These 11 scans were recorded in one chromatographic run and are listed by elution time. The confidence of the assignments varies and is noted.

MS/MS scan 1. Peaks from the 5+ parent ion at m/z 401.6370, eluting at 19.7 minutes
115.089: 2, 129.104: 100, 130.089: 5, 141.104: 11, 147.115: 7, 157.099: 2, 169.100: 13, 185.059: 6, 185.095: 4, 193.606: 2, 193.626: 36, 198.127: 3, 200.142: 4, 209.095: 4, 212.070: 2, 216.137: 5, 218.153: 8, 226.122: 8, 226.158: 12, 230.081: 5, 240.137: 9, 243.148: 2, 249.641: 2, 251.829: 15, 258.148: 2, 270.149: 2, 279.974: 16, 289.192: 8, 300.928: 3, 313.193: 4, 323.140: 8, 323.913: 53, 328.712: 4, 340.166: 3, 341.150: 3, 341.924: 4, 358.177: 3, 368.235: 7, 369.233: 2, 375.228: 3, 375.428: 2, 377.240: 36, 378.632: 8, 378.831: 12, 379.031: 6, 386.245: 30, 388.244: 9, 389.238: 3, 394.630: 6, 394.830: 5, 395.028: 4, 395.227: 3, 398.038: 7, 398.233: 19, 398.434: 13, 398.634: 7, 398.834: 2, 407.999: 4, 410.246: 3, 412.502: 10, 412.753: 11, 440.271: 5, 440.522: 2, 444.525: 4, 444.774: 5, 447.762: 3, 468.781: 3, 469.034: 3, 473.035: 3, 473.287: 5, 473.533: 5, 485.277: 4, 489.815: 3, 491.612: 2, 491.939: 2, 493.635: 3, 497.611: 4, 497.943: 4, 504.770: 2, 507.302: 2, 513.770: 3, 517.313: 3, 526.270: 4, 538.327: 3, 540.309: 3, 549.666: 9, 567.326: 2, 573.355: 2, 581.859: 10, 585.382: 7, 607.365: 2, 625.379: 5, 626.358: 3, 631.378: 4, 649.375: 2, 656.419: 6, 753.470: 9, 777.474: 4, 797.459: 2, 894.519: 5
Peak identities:
y1 +K: 147.115
y2 +A: 218.153
y3 +A: 289.192
y4 +P: 386.245
y4^2: 193.626
y6 +AK: 585.382
y7 +A: 656.419
y7^2: 328.712
y8 +P: 753.470
y8^2: 377.240
y8^3: 251.829
y10^2 +PK: 489.815
y12^2 +PS: 581.859
y12^3: 388.244
y15^3 +TSK: 493.635
y16^3 +A: 517.313
y17^3 +P: 549.666
y19^5 +NK: 378.632
b2 +N[Deamidated]N: 230.081
b3 +K: 358.177
b5 +PA: 526.270
b10^2: 513.770
b15^3: 497.611
b16^3 +K: 540.309
y1-H2O: 129.104
y1-NH3: 130.089
y2-H2O: 200.142
y4-H2O: 368.235
b2-H2O: 212.070
b3-H2O: 340.166
b3-NH3: 341.150
b10-H2O^2: 504.770
parent-H2O^5: 398.038
parent-NH3^5: 398.233
int PAA: 240.137
int PAT: 270.149
int SKP: 313.193
int KPSP: 410.246
int PATSK: 485.277
int PSPKP: 507.302
y19^5 iso1: 378.831
y19^5 iso2: 379.031
parent-NH3^5 iso1: 398.434
parent-NH3^5 iso2: 398.634
parent-NH3^5 iso3: 398.834
b15^3 iso1: 497.943
Best candidate: N[Deamidated]NKPATSKPSPKPAAKPAAK [75%]; else NN[Deamidated]KPATSKPSPKPAAKPAAK [25%]
Same sequence; the site is what is uncertain.
From protein: Translation initiation factor IF-2 (infB, A0A1D2K5S3)

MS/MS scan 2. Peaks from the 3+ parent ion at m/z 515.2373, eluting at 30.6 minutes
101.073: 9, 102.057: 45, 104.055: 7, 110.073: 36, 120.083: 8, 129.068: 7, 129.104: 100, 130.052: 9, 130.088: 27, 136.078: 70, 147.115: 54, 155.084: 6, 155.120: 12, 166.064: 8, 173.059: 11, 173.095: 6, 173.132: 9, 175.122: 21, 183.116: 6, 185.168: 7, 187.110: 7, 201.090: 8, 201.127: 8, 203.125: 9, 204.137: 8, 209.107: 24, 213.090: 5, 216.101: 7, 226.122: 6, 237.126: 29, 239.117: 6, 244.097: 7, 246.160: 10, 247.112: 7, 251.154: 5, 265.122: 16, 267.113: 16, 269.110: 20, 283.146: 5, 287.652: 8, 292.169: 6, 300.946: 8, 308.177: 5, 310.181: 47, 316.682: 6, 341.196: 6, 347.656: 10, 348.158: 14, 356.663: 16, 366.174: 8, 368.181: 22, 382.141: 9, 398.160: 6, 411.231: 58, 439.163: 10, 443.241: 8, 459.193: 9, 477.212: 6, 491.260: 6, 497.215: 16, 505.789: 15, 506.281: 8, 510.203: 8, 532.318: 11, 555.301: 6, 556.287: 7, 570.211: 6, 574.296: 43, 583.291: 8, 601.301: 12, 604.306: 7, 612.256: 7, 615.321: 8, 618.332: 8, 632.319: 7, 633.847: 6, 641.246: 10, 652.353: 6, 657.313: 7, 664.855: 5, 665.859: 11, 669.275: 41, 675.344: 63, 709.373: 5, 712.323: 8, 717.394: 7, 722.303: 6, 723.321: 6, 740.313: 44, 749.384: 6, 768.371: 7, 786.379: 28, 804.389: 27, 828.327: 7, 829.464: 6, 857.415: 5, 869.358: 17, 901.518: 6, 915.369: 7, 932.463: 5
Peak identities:
y1 +K: 147.115
y2 +Y: 310.181
y3 +T: 411.231
y4 +Y: 574.296
y4^2: 287.652
y5 +T: 675.344
y6 +E: 804.389
b3 +VMH: 368.181
b5 +EN[Deamidated]: 612.256
b6 +G: 669.275
b7 +A: 740.313
b8 +E: 869.358
y1-H2O: 129.104
y1-NH3: 130.088
y2-H2O: 292.169
y4-H2O: 556.287
y6-H2O: 786.379
y7-H2O: 857.415
b7-H2O: 722.303
a2: 203.125
a7: 712.323
int GA-CO: 101.073
int GA: 129.068
int N[Deamidated]G: 173.059
int AE-CO: 173.095
int AE: 201.090
int TY-CO: 237.126
int HE-CO: 239.117
int N[Deamidated]GA: 244.097
int TY-H2O: 247.112
int TY: 265.122
int HE: 267.113
int MH: 269.110
int TYT-H2O: 348.158
int TYT: 366.174
int HEN[Deamidated]: 382.141
int HEN[Deamidated]G: 439.163
imm. E: 102.057
imm. M: 104.055
imm. H: 110.073
imm. Y: 136.078
Best candidate: VMHEN[Deamidated]GAETYTYK [98%]
PTMs: deamidation on N5
Chemical formula: C67H98N16O24S
Calculated monoisotopic mass: 1542.6661 Da
Share of listed intensity explained: 67%
From protein: Dihydrolipoyl dehydrogenase (lpdA, A0A1D2LH46)

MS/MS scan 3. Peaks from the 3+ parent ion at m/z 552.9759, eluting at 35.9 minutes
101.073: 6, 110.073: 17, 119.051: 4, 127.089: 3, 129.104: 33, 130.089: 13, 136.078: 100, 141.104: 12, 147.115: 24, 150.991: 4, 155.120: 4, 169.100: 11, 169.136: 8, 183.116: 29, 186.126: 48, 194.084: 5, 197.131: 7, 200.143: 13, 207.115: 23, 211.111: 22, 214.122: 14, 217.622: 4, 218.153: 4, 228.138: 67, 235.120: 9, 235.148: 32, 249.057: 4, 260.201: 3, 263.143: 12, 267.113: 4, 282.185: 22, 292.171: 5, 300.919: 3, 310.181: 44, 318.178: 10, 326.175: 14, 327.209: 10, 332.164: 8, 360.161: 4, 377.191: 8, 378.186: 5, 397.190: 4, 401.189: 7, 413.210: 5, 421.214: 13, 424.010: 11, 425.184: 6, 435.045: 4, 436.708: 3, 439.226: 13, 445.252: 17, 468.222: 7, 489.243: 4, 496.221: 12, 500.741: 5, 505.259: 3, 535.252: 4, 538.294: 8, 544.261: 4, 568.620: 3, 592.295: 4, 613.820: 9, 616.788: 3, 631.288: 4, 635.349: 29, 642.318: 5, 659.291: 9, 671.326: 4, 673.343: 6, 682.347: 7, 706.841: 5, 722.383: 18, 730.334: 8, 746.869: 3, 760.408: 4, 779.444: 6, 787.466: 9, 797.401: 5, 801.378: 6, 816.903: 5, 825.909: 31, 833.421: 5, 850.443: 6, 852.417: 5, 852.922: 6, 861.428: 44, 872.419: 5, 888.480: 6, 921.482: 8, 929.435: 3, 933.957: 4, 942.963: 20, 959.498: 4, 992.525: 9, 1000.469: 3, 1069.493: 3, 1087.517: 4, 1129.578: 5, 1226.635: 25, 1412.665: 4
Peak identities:
y1 +K: 147.115
y2 +L: 260.201
y7: 787.466
b2 +KA: 200.143
b7^2: 378.186
y1-H2O: 129.104
y1-NH3: 130.089
b2-NH3: 183.116
b3-H2O^2: 127.089
b8-H2O: 850.443
imm. H: 110.073
Best candidate: KAAEAM[Oxidation]HITSPELLK isolated at M+2 [30%]

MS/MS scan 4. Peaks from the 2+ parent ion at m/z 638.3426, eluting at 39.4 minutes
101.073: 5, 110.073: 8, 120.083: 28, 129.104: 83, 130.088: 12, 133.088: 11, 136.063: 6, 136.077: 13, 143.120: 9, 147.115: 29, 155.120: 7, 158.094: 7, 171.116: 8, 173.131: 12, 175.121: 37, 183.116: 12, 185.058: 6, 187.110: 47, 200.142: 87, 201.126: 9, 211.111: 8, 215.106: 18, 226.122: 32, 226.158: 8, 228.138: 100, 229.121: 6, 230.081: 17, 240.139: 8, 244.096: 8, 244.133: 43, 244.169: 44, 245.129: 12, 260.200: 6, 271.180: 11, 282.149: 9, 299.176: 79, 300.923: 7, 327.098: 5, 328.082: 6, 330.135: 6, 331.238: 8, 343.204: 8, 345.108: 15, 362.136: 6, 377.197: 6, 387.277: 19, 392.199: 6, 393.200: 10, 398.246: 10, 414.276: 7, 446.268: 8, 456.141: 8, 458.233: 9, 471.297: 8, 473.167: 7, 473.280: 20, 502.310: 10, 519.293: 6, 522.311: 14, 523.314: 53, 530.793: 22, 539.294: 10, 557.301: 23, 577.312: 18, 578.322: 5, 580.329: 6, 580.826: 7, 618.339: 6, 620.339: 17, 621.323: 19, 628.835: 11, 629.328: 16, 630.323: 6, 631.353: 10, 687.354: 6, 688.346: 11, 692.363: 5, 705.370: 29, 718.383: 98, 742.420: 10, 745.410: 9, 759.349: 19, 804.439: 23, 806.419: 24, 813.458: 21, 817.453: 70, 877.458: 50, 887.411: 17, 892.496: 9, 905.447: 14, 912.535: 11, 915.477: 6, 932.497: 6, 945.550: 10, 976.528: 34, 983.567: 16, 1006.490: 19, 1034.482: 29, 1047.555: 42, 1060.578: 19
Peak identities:
y1 +R: 175.121
y3 +VL: 387.277
y4 +D: 502.310
y5 +E: 631.353
y6 +S: 718.383
y7 +V: 817.453
y8 +K: 945.550
y8^2: 473.280
y9 +D: 1060.578
y9^2: 530.793
y10^2 +V: 580.329
b2 +DV: 215.106
b3 +D: 330.135
b4 +K: 458.233
b5 +V: 557.301
y1-NH3: 158.094
y2-NH3: 271.180
b5-H2O: 539.294
a2: 187.110
parent-H2O^2: 628.835
parent-NH3^2: 629.328
int VDK: 343.204
y10^2 iso1: 580.826
Best candidate: DVDKVSEDVLR isolated at M+1 [99%]
PTMs: none
Chemical formula: C53H91N15O21
Calculated monoisotopic mass: 1273.6514 Da
Share of listed intensity explained: 26%

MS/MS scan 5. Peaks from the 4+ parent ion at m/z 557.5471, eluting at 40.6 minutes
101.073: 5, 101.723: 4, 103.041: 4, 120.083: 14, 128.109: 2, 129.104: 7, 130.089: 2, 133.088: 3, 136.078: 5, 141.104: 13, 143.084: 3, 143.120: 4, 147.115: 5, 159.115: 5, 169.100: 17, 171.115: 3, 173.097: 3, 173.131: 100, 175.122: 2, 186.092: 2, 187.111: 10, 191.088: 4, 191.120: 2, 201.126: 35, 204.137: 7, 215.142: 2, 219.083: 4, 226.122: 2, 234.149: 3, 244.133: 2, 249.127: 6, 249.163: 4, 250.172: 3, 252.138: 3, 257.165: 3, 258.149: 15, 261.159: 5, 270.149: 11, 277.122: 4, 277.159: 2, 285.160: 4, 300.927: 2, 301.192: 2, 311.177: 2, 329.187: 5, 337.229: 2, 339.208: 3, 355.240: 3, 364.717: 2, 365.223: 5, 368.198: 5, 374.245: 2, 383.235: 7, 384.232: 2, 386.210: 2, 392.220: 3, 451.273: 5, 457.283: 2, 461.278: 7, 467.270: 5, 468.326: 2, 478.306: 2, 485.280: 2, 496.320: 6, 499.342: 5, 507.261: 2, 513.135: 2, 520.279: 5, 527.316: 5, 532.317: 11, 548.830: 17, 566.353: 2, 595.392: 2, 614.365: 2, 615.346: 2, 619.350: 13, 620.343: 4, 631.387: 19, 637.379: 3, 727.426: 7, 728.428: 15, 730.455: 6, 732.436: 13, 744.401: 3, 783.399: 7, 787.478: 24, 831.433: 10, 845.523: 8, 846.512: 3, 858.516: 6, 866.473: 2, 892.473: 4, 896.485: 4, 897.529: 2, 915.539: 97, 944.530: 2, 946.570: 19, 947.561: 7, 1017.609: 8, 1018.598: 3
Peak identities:
y1 +K: 147.115
y4 +PVR: 499.342
y4^2: 250.172
y5 +D: 614.365
y8 +QTT: 944.530
y15^2: 866.473
b2 +FE: 277.122
y1-H2O: 129.104
y1-NH3: 130.089
a2: 249.127
imm. Q: 101.073
imm. F: 120.083
imm. Y: 136.078
Best candidate: FEAFYVRPTNGQTTDPVRK isolated at M+1 [70%]

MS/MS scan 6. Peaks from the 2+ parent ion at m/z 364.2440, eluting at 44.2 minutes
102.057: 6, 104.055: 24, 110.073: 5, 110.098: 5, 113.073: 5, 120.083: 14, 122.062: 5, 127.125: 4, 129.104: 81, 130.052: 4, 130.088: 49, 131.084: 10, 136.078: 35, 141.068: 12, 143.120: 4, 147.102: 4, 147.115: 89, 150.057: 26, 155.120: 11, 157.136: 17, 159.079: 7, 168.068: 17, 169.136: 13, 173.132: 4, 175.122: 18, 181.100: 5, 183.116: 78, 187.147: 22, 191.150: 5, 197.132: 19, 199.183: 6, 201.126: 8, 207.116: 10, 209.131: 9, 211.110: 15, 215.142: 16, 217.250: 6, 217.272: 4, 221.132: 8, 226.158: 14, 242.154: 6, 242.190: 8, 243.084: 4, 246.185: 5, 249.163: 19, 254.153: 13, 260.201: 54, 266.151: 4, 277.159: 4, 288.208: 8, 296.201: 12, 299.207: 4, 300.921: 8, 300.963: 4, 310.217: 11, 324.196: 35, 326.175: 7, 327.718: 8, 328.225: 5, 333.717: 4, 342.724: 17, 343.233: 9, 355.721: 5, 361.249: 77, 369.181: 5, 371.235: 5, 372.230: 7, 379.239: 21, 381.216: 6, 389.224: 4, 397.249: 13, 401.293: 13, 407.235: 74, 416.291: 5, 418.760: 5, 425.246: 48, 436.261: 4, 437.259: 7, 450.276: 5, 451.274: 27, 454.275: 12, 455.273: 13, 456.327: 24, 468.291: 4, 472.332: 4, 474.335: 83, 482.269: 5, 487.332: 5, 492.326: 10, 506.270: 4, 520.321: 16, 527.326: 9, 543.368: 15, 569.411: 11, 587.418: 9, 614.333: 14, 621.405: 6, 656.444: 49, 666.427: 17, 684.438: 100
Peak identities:
y1 +K: 147.115
y2 +I: 260.201
y3 +T: 361.249
y4 +L: 474.335
y5 +L: 587.418
y6 +S[Dehydrated]: 656.444
b2 +AS[Dehydrated]: 141.068
b3 +L: 254.153
b5 +LT: 468.291
y1-H2O: 129.104
y1-NH3: 130.088
y2-H2O: 242.190
y4-H2O: 456.327
y5-H2O: 569.411
b5-H2O: 450.276
a2: 113.073
a3: 226.158
int S[Dehydrated]LL: 296.201
int S[Dehydrated]LLT: 397.249
Best candidate: AS[Dehydrated]LLTIK [85%]
PTMs: dehydration on S2
Chemical formula: C34H62N8O9
Calculated monoisotopic mass: 726.4640 Da
Share of listed intensity explained: 36%
From protein: ATP synthase gamma chain (atpG, A0A1D2LG36)

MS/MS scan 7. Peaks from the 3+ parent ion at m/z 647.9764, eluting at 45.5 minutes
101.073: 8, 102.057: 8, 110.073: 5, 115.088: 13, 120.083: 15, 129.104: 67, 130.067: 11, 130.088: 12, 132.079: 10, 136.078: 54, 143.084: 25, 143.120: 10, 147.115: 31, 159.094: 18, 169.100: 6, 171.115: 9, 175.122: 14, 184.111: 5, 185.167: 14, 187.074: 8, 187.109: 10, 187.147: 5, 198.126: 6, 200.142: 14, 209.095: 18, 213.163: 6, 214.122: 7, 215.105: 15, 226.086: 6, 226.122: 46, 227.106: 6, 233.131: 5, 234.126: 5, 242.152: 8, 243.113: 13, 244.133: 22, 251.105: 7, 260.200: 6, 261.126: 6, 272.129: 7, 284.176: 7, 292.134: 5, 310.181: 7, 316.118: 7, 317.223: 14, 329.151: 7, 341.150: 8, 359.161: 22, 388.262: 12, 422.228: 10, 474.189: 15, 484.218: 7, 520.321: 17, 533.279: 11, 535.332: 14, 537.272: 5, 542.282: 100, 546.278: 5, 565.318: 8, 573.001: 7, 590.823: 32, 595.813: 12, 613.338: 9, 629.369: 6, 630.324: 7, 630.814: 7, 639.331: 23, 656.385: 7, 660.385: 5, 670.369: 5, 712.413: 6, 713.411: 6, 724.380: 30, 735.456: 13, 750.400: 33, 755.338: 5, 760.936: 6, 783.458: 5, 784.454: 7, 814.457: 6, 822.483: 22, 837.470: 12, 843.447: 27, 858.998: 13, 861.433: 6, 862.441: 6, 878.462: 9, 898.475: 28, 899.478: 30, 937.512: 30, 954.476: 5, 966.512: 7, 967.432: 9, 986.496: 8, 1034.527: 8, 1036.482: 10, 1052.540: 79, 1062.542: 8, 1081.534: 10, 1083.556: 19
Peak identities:
y1 +K: 147.115
y2 +H: 284.176
y7: 843.447
y7^2: 422.228
b2 +NQ: 243.113
y1-H2O: 129.104
y1-NH3: 130.088
y8-H2O: 954.476
b2-NH3: 226.086
imm. Q: 101.073
imm. E: 102.057
imm. H: 110.073
imm. F: 120.083
imm. Y: 136.078
imm. W: 159.094
Best candidate: NQYTTSSWEPSFVEHK isolated at M+2 [65%]

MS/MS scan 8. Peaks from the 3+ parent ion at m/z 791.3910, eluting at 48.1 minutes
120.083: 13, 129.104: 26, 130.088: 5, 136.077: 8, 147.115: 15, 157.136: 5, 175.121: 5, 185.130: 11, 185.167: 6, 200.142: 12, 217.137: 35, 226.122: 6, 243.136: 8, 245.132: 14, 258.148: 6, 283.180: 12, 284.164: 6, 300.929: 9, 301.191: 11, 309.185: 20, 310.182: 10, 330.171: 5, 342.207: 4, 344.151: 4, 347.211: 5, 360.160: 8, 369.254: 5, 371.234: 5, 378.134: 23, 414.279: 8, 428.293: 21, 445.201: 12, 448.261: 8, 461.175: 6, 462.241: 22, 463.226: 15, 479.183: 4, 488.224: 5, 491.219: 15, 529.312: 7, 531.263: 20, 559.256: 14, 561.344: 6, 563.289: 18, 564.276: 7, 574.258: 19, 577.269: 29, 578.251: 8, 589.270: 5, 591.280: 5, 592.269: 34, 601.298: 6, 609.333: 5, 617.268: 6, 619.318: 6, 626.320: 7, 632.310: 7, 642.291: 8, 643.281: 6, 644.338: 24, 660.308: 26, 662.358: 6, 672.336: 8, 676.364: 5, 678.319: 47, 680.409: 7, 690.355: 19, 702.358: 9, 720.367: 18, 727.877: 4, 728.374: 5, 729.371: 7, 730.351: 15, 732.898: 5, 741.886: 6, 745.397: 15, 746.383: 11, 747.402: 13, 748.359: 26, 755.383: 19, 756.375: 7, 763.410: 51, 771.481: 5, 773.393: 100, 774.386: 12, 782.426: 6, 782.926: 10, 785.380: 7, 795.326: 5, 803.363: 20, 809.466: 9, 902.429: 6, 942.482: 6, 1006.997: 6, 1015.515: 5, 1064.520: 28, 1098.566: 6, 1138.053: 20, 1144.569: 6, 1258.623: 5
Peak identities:
y1 +K: 147.115
y4 +PAI: 428.293
y11^2: 609.333
y16^2: 942.482
y17^2 +E: 1006.997
y18^2 +D: 1064.520
y19^2 +F: 1138.053
b2 +PF: 245.132
b3 +D: 360.160
b9^2: 578.251
b13^2: 795.326
y1-H2O: 129.104
y1-NH3: 130.088
a2: 217.137
parent-H2O^3: 785.380
imm. F: 120.083
imm. Y: 136.077
Best candidate: PFDETMRYDFGDDLNKPAIK [90%]
PTMs: none
Chemical formula: C106H158N26O34S
Calculated monoisotopic mass: 2371.1154 Da
Share of listed intensity explained: 18%

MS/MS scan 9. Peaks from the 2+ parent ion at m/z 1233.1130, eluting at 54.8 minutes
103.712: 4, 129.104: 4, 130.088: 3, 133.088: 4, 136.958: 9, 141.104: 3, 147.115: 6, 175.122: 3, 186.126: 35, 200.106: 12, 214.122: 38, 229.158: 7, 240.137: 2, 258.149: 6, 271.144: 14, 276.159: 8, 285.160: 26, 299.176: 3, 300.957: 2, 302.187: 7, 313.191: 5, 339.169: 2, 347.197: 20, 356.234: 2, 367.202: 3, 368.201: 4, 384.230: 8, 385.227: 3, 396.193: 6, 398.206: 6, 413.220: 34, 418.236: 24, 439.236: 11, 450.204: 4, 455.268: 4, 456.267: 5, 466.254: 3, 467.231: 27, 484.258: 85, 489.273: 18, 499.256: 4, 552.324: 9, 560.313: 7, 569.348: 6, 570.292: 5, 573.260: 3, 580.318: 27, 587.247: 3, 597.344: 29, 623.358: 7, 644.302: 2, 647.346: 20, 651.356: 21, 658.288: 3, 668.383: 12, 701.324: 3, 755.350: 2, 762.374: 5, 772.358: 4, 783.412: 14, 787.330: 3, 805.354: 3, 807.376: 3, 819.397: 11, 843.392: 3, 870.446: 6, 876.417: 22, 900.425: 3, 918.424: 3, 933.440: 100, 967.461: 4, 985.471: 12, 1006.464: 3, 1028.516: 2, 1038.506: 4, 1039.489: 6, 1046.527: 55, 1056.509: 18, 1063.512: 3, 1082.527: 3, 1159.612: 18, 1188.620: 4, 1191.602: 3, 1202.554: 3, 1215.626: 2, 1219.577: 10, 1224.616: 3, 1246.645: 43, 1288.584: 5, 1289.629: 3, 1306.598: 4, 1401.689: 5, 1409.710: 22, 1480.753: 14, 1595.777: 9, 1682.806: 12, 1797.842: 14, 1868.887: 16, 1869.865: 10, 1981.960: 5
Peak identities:
y1 +K: 147.115
y2 +E: 276.159
y3 +A: 347.197
y4 +A: 418.236
y5 +A: 489.273
y6 +A: 560.313
y7 +S: 647.346
y8 +D: 762.374
y9 +G: 819.397
y10 +G: 876.417
y11 +G: 933.440
y12 +I: 1046.527
y13 +I: 1159.612
y14 +S: 1246.645
y15 +Y: 1409.710
y16 +A: 1480.753
y17 +D: 1595.777
y18 +S: 1682.806
y19 +D: 1797.842
y20 +A: 1868.887
y21 +L: 1981.960
b2 +[Carbamidomethyl]-GV: 214.122
b3 +A: 285.160
b4 +Q: 413.220
b5 +A: 484.258
b6 +L: 597.344
b7 +A: 668.383
b8 +D: 783.412
b9 +S: 870.446
b10 +D: 985.471
b11 +A: 1056.509
b12 +Y: 1219.577
y1-H2O: 129.104
y1-NH3: 130.088
y2-H2O: 258.149
y12-H2O: 1028.516
y23-NH3^2: 1082.527
b4-NH3: 396.193
b5-NH3: 467.231
b6-NH3: 580.318
b7-NH3: 651.356
b10-H2O: 967.461
b11-H2O: 1038.506
b11-NH3: 1039.489
b12-NH3: 1202.554
b14-H2O: 1401.689
a2: 186.126
a4: 385.227
a5: 456.267
a6: 569.348
int AQ: 200.106
int AQA: 271.144
int VAQ: 299.176
int QAL: 313.191
int AQAL: 384.230
Best candidate: [Carbamidomethyl]-GVAQALADSDAYSIIGGGDSAAAAEK [70%]

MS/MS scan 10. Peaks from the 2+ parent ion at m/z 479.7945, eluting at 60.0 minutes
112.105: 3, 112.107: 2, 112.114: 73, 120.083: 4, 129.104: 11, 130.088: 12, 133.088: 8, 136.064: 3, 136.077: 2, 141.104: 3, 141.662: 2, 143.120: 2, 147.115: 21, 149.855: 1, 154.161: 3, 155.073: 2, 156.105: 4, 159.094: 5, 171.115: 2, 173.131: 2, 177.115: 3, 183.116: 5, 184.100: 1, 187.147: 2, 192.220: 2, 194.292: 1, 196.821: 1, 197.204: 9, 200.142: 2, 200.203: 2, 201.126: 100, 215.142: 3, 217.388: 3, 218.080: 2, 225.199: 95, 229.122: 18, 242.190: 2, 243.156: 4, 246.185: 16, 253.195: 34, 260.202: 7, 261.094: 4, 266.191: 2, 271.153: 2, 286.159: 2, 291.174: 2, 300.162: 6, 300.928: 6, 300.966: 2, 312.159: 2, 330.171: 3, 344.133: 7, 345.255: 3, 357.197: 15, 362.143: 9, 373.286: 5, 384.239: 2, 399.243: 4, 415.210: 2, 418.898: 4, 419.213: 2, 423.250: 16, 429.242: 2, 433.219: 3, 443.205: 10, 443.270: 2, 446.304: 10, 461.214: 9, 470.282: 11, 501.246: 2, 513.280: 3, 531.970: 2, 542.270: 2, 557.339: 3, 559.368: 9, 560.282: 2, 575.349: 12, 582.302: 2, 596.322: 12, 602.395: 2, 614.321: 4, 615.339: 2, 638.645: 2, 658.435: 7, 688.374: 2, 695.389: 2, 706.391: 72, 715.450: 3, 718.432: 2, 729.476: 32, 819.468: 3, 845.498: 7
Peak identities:
y1 +K: 147.115
y2 +V: 246.185
y3 +V: 345.255
y4 +T: 446.304
y5 +E: 575.349
y6 +M: 706.391
b2 +[Delta:H(2)C(2)]-IL: 253.195
b3 +M: 384.239
b4 +E: 513.280
y1-H2O: 129.104
y1-NH3: 130.088
y4-NH3^2: 215.142
y5-H2O: 557.339
y6-H2O: 688.374
b5-H2O: 596.322
b6-H2O: 695.389
a1: 112.114
a2: 225.199
int TV-CO: 173.131
int TV-H2O: 183.116
int TV: 201.126
int ME: 261.094
int ETV-H2O: 312.159
int ETV: 330.171
int MET-H2O: 344.133
int MET: 362.143
int ETVV: 429.242
int METV: 461.214
Best candidate: [Delta:H(2)C(2)]-ILMETVVK [65%]

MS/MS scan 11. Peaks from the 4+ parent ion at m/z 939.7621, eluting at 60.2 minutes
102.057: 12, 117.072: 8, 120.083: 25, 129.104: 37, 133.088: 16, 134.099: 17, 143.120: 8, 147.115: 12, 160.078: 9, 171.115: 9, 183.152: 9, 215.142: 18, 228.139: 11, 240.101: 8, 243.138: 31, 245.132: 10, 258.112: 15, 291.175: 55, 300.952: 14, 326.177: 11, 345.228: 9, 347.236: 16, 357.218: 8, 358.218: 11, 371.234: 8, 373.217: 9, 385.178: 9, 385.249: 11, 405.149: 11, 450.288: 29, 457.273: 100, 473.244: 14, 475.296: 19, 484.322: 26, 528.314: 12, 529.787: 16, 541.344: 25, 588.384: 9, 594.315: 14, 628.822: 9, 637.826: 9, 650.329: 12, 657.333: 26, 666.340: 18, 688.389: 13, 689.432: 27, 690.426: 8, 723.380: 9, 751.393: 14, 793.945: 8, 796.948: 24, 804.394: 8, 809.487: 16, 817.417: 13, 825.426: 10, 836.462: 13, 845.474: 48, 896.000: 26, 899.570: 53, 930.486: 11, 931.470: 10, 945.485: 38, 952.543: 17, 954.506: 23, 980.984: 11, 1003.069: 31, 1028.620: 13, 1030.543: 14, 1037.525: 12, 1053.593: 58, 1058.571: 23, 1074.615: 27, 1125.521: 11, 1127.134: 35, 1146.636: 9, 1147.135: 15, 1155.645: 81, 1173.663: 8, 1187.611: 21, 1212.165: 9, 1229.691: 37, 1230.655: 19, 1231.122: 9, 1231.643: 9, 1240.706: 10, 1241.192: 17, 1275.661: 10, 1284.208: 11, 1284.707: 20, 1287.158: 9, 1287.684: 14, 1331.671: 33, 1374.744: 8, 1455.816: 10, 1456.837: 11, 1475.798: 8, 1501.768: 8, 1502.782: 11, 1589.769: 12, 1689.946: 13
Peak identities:
y1 +K: 147.115
y3 +SI: 347.236
y4 +Q: 475.296
y5 +I: 588.384
y6 +T: 689.432
y8 +PI: 899.570
y8^2: 450.288
y9 +E: 1028.620
y14: 1455.816
y15^2 +H: 796.948
y16 +P: 1689.946
y16^2: 845.474
y17^2 +T: 896.000
y18^2 +L: 952.543
y19^2 +T: 1003.069
y20^2 +T: 1053.593
y21^2 +F: 1127.134
y22^2 +G: 1155.645
y25^2 +SGL: 1284.208
b3 +KLD: 357.218
b5 +AI: 541.344
b7 +M[Oxidation]E: 817.417
b8 +Q: 945.485
b8^2: 473.244
b9 +L: 1058.571
b9^2: 529.787
b10 +E: 1187.611
b10^2: 594.315
b11^2 +S: 637.826
b12 +G: 1331.671
b12^2: 666.340
b14 +LG: 1501.768
b14^2: 751.393
y1-H2O: 129.104
y16-H2O^2: 836.462
y22-H2O^2: 1146.636
y22-NH3^2: 1147.135
b11-H2O^2: 628.822
b12-H2O^2: 657.333
int GL-CO: 143.120
int GL: 171.115
int TL: 215.142
int GLG: 228.139
int EQ-H2O: 240.101
int LE: 243.138
int EQ: 258.112
int M[Oxidation]EQ: 405.149
imm. E: 102.057
imm. F: 120.083
y25^2 iso1: 1284.707
b14 iso1: 1502.782
Best candidate: KLDAIM[Oxidation]EQLESGLGFTTLTPHGGALEEPITIQSIK isolated at M+2 [99%]
PTMs: oxidation on M6
Chemical formula: C166H273N41O55S
Calculated monoisotopic mass: 3752.9546 Da
Share of listed intensity explained: 59%
From protein: DNA-directed RNA polymerase subunit beta (rpoB, A0A1D2JV75)

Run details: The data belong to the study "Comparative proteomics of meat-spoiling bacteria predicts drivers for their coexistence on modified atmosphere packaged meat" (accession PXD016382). The sample: material: bacterial cells; medium: meat simulation medium; time: exponential growth phase. Peptides were generated by digestion with trypsin. Tandem mass spectra were obtained on Q Exactive HF-X by means of HCD fragmentation.